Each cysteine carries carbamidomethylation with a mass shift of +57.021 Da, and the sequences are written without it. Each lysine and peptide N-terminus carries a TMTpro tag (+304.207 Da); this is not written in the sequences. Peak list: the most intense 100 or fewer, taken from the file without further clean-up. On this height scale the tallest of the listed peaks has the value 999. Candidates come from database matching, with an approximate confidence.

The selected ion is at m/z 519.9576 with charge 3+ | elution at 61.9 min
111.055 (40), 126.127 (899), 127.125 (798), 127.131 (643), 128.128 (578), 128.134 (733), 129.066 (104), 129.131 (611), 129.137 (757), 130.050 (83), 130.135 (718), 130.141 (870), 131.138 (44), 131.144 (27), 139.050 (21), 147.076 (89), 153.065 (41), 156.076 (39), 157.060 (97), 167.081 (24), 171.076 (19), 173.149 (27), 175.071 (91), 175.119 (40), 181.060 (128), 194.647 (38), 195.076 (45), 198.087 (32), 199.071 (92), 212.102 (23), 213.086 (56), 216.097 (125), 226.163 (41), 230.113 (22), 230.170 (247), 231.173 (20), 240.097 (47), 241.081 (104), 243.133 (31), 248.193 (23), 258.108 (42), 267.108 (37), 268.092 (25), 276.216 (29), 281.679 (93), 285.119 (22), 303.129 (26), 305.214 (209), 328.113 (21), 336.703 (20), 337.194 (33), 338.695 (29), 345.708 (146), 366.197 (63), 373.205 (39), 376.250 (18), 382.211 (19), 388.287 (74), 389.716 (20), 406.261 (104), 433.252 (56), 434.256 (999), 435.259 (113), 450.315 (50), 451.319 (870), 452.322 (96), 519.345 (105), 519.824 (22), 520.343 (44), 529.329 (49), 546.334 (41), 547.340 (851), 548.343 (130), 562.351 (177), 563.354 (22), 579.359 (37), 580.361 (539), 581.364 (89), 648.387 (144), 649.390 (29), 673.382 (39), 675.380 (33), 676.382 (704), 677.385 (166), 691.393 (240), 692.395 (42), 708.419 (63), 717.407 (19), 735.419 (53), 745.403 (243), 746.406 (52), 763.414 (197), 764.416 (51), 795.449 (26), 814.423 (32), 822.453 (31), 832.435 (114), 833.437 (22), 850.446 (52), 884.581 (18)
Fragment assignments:
- 451.319: y1 +K
- 226.163: y1^2+
- 580.361: y2 +E
- 708.419: y3 +Q
- 795.449: y4 +S
- 434.256: b1 +E
- 547.340: b2 +L
- 676.382: b3 +E
- 763.414: b4 +S
- 850.446: b5 +S
- 562.351: y2-H2O
- 281.679: y2-H2O^2+
- 691.393: y3-NH3
- 345.708: y3-H2O^2+
- 389.716: y4-NH3^2+
- 529.329: b2-H2O
- 745.403: b4-H2O
- 832.435: b5-H2O
- 406.261: a1
- 648.387: a3
- 735.419: a4
- 822.453: a5
- 147.076: int SS-CO
- 157.060: int SS-H2O
- 175.071: int SS
- 198.087: int SQ-H2O
- 216.097: int SQ
- 230.113: int QE-CO
- 240.097: int QE-H2O
- 243.133: int LE
- 258.108: int QE
- 285.119: int SSQ-H2O
- 303.129: int SSQ
- 305.214: intact tag
- 126.127: tag reporter
- 127.125: tag reporter
- 127.131: tag reporter
- 128.128: tag reporter
- 128.134: tag reporter
- 129.131: tag reporter
- 129.137: tag reporter
- 130.135: tag reporter
- 130.141: tag reporter
- 131.138: tag reporter
- 131.144: tag reporter
- 435.259: b1 isotope
- 452.322: y1 isotope
- 548.343: b2 isotope
- 563.354: y2-H2O isotope
- 581.364: y2 isotope
- 649.390: a3 isotope
- 677.385: b3 isotope
- 692.395: y3-NH3 isotope
- 746.406: b4-H2O isotope
- 764.416: b4 isotope
- 833.437: b5-H2O isotope
Peptide call: ELESSQEK, 99%
Modified residues: only the fixed ones; Elemental formula: C54[13C]14H114N12[15N]4O24; Mass error: -2.1 ppm; Matched intensity: 87%; Protein match: Neuron navigator 1 (NAV1, Q8NEY1); Neutral mass: 1556.851 Da; Stretches of unproven order: none

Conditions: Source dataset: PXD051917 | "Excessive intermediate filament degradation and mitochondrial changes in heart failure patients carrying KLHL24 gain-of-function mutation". Species of origin: Homo sapiens. The proteins were cleaved with trypsin. Setup: Orbitrap Exploris 480, HCD.